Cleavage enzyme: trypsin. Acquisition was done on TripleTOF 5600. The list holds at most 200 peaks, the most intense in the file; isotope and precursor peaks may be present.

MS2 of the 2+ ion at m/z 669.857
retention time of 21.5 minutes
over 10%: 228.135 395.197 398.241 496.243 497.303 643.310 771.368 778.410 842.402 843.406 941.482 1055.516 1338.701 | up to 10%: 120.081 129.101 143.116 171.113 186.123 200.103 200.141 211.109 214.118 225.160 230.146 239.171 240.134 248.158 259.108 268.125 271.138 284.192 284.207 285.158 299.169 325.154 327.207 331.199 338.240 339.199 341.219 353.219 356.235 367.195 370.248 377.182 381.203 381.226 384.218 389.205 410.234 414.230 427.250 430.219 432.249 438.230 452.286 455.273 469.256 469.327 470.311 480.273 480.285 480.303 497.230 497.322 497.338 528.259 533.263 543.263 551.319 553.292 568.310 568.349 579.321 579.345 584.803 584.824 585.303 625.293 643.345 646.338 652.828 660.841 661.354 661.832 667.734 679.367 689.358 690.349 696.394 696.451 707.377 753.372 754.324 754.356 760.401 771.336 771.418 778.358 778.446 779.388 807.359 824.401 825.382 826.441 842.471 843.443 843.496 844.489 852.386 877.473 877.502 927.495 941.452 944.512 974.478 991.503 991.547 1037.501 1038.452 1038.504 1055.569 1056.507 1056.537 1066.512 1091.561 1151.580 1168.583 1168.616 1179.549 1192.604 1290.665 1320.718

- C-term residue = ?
  The residue is lysine (K).

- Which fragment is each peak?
  248.158 y2 +TK, 395.197 y3 +M(ox), 496.243 y4 +T, 643.310 y5 +F, 771.368 y6 +Q, 842.402 y7 +A, 941.482 y8 +V, 1055.516 y9 +N, 528.259 y9++, 1168.616 y10 +I, 584.803 y10++, 171.113 b2 +GL, 284.192 b3 +I, 398.241 b4 +N, 497.303 b5 +V, 568.349 b6 +A, 696.394 b7 +Q, 944.512 b9 +FT, 1091.561 b10 +M(ox), 1192.604 b11 +T, 129.101 y1-H2O, 230.146 y2-H2O, 331.199 y3-CH4SO, 377.182 y3-H2O, 625.293 y5-H2O, 753.372 y6-H2O, 754.356 y6-NH3, 778.410 y7-CH4SO, 824.401 y7-H2O, 825.382 y7-NH3, 877.473 y8-CH4SO, 1037.501 y9-H2O, 1038.504 y9-NH3, 1151.580 y10-NH3, 480.285 b5-NH3, 551.319 b6-NH3, 679.367 b7-NH3, 826.441 b8-NH3, 927.495 b9-NH3, 143.116 a2, 660.841 parent-H2O++, 661.354 parent-NH3++, 1338.701 parent, 186.123 int NV-CO, 200.103 int AQ, 214.118 int NV, 228.135 int IN, 299.169 int VAQ, 341.219 int LIN, 120.081 Imm-F, 585.303 y10++ iso1, 843.406 y7 iso1

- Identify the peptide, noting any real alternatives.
  GLINVAQFTM(ox)TK
How sure: 0.99

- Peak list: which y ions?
  y2, y3, y4, y5, y6, y7, y8, y9 and y10.

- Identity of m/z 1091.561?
  The peak at m/z 1091.561 belongs to b10, i.e. the first 10 residues (GLINVAQFTM), charge 1+.

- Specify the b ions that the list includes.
  b2, b3, b4, b5, b6, b7, b9, b10 and b11.

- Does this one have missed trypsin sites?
  Count: 0.